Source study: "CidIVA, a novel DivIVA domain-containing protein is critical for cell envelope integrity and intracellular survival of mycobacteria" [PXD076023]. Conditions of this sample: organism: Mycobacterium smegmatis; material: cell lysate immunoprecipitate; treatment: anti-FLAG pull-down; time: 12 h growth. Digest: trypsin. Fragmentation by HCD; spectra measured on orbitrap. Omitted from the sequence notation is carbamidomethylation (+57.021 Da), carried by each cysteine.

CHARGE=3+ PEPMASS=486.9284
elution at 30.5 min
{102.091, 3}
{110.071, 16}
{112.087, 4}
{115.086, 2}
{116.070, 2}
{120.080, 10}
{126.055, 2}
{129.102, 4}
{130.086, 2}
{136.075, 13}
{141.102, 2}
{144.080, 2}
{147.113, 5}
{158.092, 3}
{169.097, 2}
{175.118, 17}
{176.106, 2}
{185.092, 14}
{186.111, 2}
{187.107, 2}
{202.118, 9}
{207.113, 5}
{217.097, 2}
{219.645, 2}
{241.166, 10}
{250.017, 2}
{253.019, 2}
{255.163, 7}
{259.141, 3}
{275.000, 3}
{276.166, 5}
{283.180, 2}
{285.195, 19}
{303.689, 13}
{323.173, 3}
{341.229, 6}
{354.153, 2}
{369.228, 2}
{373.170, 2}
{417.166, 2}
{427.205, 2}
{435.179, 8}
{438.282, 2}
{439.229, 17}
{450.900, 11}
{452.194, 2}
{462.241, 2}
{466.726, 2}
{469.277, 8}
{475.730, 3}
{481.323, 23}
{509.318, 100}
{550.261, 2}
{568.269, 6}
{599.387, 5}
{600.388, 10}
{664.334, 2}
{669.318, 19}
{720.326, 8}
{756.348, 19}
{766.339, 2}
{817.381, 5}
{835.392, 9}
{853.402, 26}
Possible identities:
1) LARPAPPSTEYTR [0.99]
Share of listed intensity explained: 64%
Bonds covered: 10 of 12
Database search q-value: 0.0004
What each peak is: b(5) (509.32); y(7) (853.40); a(5) (481.32); y(6) (756.35); y(5) (669.32); y(1) (175.12); y(3) (439.23); internal PS (185.09); Y immonium (136.08); b(6) 2+ (303.69); y(7)-H2O (835.39); b(5) 2+ (255.16); y(4) (568.27); b(3) (341.23); y(2) (276.17); R-NH3 immonium (112.09); y(2)-NH3 (259.14); y(8) 2+ (475.73); y(1)-NH3 (158.09); b(4) 2+ (219.65); y(12)-H2O 2+ (664.33); b(4) (438.28); y(7) 2+ (427.21); y(4)-H2O (550.26); y(8)-H2O 2+ (466.73); internal PA-CO (141.10); internal PA (169.10)